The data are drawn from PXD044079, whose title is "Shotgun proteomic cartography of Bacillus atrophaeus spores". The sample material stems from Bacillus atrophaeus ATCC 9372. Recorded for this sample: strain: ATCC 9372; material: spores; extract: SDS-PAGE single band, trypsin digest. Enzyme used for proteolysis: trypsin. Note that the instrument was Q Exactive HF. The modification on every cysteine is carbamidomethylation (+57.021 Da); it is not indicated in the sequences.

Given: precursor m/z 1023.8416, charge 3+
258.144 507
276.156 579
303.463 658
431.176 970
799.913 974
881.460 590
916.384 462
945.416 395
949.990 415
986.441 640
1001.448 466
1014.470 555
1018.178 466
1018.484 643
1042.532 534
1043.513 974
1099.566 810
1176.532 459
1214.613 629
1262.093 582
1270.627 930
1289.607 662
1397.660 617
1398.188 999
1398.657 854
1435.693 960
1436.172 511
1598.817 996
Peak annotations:
y14: 1598.82
y14 2+: 799.91
b10: 1043.51
b4: 431.18
y22 2+: 1270.63
b25 2+: 1397.66
y15 2+: 881.46
y2: 276.16
y18 2+: 1042.53
y2-H2O: 258.14
p-NH3 3+: 1018.18
y10: 1176.53
y16 2+: 949.99
First choice: SLDDVNTQLGQHYPLVINGERVETDEK
Confidence: good, 90%
Modified residues: none
Bonds covered: 9 of 26
Source protein: 1-pyrroline-5-carboxylate dehydrogenase (rocA, A0ABM5LUC8)
Residues: 25-51
Protein's organism: Bacillus atrophaeus
Observed mass: 3068.503 Da
Order taken from the database: S1-D4, N6-L9, P14-I17, N18-D25, E26-K27